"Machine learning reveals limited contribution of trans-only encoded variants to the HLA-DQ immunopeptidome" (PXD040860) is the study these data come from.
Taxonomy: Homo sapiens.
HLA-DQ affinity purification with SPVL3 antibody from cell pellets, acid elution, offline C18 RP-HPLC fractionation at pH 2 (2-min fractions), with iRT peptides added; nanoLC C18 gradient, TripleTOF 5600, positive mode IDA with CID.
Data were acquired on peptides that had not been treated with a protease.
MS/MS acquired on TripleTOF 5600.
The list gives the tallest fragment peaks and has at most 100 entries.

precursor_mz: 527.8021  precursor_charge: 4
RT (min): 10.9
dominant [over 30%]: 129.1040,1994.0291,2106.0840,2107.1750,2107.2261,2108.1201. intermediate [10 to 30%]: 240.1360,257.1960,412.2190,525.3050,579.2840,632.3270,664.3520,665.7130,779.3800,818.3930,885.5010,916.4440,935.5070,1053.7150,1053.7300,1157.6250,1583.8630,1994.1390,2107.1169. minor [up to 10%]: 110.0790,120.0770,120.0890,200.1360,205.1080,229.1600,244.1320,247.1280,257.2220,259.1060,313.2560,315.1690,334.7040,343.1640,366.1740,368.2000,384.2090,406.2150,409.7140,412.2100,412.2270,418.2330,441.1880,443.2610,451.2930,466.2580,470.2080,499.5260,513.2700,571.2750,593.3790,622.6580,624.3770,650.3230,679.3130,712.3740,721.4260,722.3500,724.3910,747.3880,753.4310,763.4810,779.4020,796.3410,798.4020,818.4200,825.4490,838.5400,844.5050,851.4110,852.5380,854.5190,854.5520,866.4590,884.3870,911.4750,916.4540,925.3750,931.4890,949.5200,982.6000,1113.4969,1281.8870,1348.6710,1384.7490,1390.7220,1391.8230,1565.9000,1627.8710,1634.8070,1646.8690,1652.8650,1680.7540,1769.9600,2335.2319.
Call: LPKADKKAVIQHFQEKVE - 0.90
Mods: none | Molecular formula: C96H158N26O27 | Theoretical neutral mass: 2107.1790 Da | Precursor mass error: +0.2 ppm | Cleavages seen: 10 of 17 | Protein's organism: Homo sapiens | Order not shown by the fragments: A4-D5, V9-Q11, Q14-K16, V17-E18
Explained peaks: 247.1280 -> y2 | 525.3050 -> b5 | 632.3270 -> y5 | 664.3520 -> y11^2 | 665.7130 -> y17^3 | 763.4810 -> b7-18 | 779.4020 -> y6 | 852.5380 -> b8 | 916.4540 -> y7 | 949.5200 -> y16^2 | 1565.9000 -> y13-18 | 1583.8630 -> y13 | 1769.9600 -> y15